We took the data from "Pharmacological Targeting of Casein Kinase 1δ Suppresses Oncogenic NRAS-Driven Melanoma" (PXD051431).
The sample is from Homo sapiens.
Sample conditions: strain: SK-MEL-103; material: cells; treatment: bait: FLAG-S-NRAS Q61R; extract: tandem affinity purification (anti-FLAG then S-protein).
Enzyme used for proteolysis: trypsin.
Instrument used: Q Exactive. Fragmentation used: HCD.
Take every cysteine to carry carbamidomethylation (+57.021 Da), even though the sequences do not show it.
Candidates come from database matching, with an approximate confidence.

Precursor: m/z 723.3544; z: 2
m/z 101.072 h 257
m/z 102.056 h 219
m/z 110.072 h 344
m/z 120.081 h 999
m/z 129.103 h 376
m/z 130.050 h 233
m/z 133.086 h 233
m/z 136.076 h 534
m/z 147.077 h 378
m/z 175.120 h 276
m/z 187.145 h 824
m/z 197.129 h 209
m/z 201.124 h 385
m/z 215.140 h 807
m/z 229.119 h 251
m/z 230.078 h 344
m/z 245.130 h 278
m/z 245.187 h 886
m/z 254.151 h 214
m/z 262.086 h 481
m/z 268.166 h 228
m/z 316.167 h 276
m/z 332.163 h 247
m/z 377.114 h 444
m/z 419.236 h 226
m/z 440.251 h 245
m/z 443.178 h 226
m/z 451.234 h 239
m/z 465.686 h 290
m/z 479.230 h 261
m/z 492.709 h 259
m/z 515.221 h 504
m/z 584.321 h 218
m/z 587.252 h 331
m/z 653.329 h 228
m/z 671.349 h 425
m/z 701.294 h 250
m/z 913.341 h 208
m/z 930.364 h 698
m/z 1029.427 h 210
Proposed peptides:
1. NM[+15.9949]DPLNDNVATLL - 99%
Formula: C60H100N16O23S; Monoisotopic mass: 1444.6868 Da; Mass error: +5.2 ppm; Share of listed intensity explained: 26%; Source protein: Myosin-10 (MYH10, P35580); Residues: 595-607; Observed mass: 1444.694 Da; Peptide ends: one end was not made by the enzyme
Fragment ions:
mz,ion
245.187,y2
262.086,b2
377.114,b3
587.252,b5
701.294,b6
930.364,b8
1029.427,b9
913.341,b8-NH3
653.329,PLNDNV internal